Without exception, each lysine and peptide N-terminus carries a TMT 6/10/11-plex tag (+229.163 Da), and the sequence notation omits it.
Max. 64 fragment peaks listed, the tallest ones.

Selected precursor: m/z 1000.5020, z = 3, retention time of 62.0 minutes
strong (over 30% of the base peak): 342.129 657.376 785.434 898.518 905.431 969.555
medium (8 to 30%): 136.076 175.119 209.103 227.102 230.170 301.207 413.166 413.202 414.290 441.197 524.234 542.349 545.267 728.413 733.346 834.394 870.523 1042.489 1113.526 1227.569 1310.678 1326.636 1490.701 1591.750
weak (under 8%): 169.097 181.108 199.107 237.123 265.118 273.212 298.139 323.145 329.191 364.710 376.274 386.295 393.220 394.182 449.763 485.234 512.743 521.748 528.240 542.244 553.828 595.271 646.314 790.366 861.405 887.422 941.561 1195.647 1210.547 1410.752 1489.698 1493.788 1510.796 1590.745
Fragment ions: 175.119: y1 +R, 545.267: y5, 646.314: y6 +T, 733.346: y7 +S, 834.394: y8 +T, 905.431: y9 +A, 1042.489: y10 +H, 521.748: y10 2+, 1113.526: y11 +A, 1227.569: y12 +N, 1326.636: y13 +V, 1489.698: y14 +Y, 1590.745: y15 +T, 301.207: b1 +A, 414.290: b2 +I, 542.349: b3 +Q, 657.376: b4 +D, 728.413: b5 +A, 785.434: b6 +G, 898.518: b7 +I, 969.555: b8 +A, 1195.647: b10 +PE, 1310.678: b11 +D, 1510.796: b13 +VT, 528.240: y5-NH3, 887.422: y9-H2O, 512.743: y10-H2O 2+, 1210.547: y12-NH3, 273.212: a1, 386.295: a2, 870.523: a7, 941.561: a8, 169.097: internal-AP, 181.108: internal-AH-CO, 199.107: internal-TP, 209.103: internal-AH, 227.102: internal-PE, 237.123: internal-TY-CO, 265.118: internal-TY, 298.139: internal-APE, 323.145: internal-NAH, 342.129: internal-PED, 394.182: internal-NAHA, 413.166: internal-APED, 441.197: internal-PEDV, 542.244: internal-PEDVT, 136.076: immonium Y, 230.170: tag ion, 1490.701: y14 isotope, 1591.750: y15 isotope
Best candidate: AIQDAGIAPEDVTYVNAHATSTPTGDR [0.99]
Calculated mass: 2998.4835 Da; Measured neutral mass: 2998.484 Da

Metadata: Sample species: Drosophila melanogaster. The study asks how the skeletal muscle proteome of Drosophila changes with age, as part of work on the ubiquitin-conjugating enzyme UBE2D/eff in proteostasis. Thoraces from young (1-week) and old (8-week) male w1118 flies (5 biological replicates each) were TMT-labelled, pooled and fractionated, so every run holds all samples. Sample conditions: run type: fraction series; strain: w1118; material: thorax (skeletal muscle), male; mixed conditions: age 1 week and 8 weeks; fraction: 6. The protease here was trypsin. How were the spectra acquired? On Orbitrap Fusion, using HCD.